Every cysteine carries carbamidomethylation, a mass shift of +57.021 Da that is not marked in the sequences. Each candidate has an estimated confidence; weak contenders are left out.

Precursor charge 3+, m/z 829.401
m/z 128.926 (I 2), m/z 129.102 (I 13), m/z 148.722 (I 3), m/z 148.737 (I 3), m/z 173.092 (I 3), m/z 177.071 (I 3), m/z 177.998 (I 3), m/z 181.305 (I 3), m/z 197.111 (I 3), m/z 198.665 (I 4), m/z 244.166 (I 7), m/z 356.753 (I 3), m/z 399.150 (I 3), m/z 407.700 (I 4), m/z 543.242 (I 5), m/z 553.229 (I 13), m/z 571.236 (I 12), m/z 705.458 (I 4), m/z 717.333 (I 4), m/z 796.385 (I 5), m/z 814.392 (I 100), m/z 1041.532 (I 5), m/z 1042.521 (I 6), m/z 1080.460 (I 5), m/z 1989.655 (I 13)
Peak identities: y8 = 814.392; y1-H2O = 129.102; PDGEAT internal = 571.236; y2 = 244.166; b10 = 1042.521; PSTAAD internal = 543.242; y8-H2O = 796.385; y10 = 1041.532; y7 = 717.333; y8++ = 407.700; PDGE internal = 399.150; TA internal = 173.092
Assignment: LKEEPSTAADSTNTNIPDGEATPK
ID confidence: 60%
Observed mass: 2485.181 Da

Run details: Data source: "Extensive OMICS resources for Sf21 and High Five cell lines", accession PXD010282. Species in the dataset: Spodoptera frugiperda and Trichoplusia ni. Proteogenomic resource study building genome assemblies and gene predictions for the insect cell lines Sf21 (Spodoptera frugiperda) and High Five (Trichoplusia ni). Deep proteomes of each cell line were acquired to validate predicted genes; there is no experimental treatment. Conditions of this sample: strain: High Five; material: cells; extract: tryptic peptides, high pH reversed-phase prefractionated; method: MaxQuant Andromeda peak list, HCD FTMS. Cleaved with trypsin. Peaks come from MaxQuant's processed lists, in which most multiply charged fragments are given as 1+.